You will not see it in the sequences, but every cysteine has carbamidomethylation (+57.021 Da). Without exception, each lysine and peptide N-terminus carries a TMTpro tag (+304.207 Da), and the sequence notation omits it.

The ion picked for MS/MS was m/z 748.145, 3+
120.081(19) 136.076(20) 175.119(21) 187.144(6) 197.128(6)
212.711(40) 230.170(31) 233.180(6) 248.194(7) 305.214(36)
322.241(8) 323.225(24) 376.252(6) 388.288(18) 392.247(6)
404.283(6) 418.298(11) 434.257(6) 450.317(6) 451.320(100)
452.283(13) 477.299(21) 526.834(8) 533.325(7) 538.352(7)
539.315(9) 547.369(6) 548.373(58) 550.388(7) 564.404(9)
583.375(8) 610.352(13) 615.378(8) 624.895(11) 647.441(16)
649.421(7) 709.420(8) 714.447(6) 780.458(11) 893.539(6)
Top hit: TKDVLTITLTPK
Confidence: almost certain, 99%
PTMs: only the fixed ones | Elemental formula: C84[13C]21H183N17[15N]6O28 | Matched intensity: 40% | Bonds covered: 6 of 11 | Precursor neutral mass: 2241.413 Da | Residues whose order the peaks leave open: T1-D3, T6-L9
Fragment matches:
120.081(19) [?] 136.076(20) [?] 175.119(21) [?] 187.144(6) [?] 197.128(6) [?]
212.711(40) [?] 230.170(31) [?] 233.180(6) [?] 248.194(7) [?] 305.214(36) [intact tag]
322.241(8) [?] 323.225(24) [?] 376.252(6) [?] 388.288(18) [?] 392.247(6) [?]
404.283(6) [?] 418.298(11) [?] 434.257(6) [?] 450.317(6) [?] 451.320(100) [y1]
452.283(13) [?] 477.299(21) [b3++] 526.834(8) [b4++] 533.325(7) [?] 538.352(7) [?]
539.315(9) [?] 547.369(6) [?] 548.373(58) [y2] 550.388(7) [?] 564.404(9) [?]
583.375(8) [b5++] 610.352(13) [?] 615.378(8) [?] 624.895(11) [b6-H2O++] 647.441(16) [?]
649.421(7) [y3] 709.420(8) [?] 714.447(6) [?] 780.458(11) [?] 893.539(6) [?]

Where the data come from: Species sampled: Rattus norvegicus. Sample conditions: material: whole brain. Proteins were proteolysed with trypsin. The fragmentation method was HCD, and the measurements were made on Orbitrap Fusion.